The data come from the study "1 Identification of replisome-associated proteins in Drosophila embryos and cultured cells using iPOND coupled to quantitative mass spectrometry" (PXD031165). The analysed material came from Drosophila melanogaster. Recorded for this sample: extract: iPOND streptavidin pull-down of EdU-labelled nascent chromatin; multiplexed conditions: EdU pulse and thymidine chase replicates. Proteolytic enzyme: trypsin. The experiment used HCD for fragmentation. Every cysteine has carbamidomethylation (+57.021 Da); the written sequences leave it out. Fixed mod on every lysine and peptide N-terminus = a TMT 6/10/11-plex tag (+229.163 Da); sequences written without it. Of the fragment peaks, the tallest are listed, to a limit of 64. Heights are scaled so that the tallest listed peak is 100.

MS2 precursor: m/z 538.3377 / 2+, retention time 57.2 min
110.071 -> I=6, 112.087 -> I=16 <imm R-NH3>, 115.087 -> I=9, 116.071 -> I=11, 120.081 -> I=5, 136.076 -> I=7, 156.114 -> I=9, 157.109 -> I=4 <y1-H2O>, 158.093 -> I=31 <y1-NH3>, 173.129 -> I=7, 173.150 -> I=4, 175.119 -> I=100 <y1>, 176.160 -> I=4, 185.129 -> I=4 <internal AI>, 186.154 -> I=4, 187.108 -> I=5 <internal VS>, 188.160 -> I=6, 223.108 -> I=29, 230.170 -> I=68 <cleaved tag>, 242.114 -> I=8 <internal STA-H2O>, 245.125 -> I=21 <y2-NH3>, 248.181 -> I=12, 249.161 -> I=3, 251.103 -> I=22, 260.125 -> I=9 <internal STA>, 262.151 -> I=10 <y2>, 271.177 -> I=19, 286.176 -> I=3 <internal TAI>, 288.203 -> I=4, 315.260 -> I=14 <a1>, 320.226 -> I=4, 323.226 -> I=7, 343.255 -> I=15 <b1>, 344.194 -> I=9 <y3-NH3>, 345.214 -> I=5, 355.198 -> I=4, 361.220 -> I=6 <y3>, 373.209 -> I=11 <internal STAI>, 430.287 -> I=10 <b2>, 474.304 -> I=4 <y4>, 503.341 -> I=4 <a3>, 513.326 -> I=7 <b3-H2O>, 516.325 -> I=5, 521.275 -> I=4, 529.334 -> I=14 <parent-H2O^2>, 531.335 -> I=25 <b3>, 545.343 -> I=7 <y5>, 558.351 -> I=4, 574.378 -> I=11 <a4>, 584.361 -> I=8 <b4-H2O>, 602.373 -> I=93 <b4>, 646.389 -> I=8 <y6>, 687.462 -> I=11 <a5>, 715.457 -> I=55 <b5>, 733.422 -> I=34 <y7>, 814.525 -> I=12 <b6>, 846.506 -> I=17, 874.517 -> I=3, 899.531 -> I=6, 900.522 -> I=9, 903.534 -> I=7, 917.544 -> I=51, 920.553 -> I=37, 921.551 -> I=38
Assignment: LSTAIVSR
Confidence: 99%
Other contenders: n/a
Modifications: only the fixed ones
Calculated mass: 1074.6600 Da
Intensity explained: 64%
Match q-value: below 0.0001
Taxon: Drosophila melanogaster
Precursor neutral mass: 1074.661 Da